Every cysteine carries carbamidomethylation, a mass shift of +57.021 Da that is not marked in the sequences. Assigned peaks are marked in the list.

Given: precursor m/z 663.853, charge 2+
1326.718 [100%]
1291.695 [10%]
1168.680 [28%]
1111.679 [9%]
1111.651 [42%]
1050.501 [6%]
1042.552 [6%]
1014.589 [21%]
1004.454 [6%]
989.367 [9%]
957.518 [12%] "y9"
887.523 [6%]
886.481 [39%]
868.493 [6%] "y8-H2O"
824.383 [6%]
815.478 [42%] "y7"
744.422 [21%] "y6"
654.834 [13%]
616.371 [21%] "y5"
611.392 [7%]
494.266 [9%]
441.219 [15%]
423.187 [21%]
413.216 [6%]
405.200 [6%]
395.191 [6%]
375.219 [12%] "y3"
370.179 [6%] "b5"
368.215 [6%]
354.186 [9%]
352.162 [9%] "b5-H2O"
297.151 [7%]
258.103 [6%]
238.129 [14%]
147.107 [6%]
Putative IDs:
1. ASGPGAAAQIQEVK [0.90]
Formula: C56H95N17O20; Intensity explained: 24%; Protein: Band 3 anion transport protein (Slc4a1, P04919); Position in protein: 762-775; Taxon: Mus musculus

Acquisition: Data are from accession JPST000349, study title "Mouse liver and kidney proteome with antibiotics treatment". Species: Mus musculus. The peptides come from proteins digested with trypsin. The instrument used was TripleTOF 5600.